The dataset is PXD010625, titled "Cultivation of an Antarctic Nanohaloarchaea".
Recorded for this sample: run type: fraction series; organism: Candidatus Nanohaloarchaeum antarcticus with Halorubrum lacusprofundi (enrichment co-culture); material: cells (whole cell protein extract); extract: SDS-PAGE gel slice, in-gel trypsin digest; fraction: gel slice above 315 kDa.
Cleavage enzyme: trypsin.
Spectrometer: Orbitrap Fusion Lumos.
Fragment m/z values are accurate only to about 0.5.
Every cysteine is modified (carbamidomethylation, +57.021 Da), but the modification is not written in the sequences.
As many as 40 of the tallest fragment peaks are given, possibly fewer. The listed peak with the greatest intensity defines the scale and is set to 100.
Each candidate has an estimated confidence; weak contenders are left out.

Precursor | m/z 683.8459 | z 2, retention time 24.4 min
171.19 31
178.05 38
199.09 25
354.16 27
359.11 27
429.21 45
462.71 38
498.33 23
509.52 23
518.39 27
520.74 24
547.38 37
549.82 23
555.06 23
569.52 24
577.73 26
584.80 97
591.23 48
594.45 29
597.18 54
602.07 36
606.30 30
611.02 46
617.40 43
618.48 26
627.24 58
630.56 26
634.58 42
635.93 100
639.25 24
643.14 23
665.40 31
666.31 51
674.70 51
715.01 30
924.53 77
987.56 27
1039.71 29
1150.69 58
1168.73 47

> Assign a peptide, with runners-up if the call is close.
VVEDPEEAKHTI (99%)

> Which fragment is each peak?
171.19 a2
199.09 b2
498.33 y4
520.74 y9^2
569.52 y5
584.80 y10^2
634.58 y11^2
674.70 prec-H2O^2
924.53 y8
1039.71 y9
1168.73 y10